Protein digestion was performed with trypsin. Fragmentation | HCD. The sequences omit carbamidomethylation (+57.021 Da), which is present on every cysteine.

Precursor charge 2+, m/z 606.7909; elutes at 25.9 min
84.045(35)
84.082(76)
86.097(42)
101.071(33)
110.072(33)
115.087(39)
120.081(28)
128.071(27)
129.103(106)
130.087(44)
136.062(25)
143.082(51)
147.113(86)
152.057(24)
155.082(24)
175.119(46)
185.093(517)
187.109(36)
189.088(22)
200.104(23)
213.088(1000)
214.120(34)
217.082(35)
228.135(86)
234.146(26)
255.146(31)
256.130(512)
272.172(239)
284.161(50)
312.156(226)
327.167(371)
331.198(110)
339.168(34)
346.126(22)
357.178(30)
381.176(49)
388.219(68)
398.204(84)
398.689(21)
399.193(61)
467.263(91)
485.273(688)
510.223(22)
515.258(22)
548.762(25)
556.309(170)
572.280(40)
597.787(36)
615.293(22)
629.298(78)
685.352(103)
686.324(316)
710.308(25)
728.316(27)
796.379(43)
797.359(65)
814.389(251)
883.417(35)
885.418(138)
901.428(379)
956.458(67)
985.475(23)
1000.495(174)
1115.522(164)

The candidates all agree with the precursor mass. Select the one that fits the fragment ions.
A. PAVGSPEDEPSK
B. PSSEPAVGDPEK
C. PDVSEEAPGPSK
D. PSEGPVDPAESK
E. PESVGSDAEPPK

C; PDVSEEAPGPSK.

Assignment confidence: 99%
Fragment assignments: 84.045 = Imm-E-18; 84.082 = Imm-K-17; 129.103 = y1-18; 130.087 = y1-17; 147.113 = y1; 155.082 = internal-PG; 185.093 = a2; 187.109 = internal-VS; 189.088 = internal-SE-28; 213.088 = b2; 217.082 = internal-SE; 234.146 = y2; 284.161 = a3; 312.156 = b3; 331.198 = y3; 339.168 = internal-PGPS; 346.126 = internal-SEE; 381.176 = b4-18; 388.219 = y4; 467.263 = y5-18; 485.273 = y5; 510.223 = b5-18; 556.309 = y6; 597.787 = precursor-18(2+); 685.352 = y7; 710.308 = b7-18; 728.316 = b7; 796.379 = y8-18; 814.389 = y8; 883.417 = y9-18; 901.428 = y9; 1000.495 = y10; 1115.522 = y11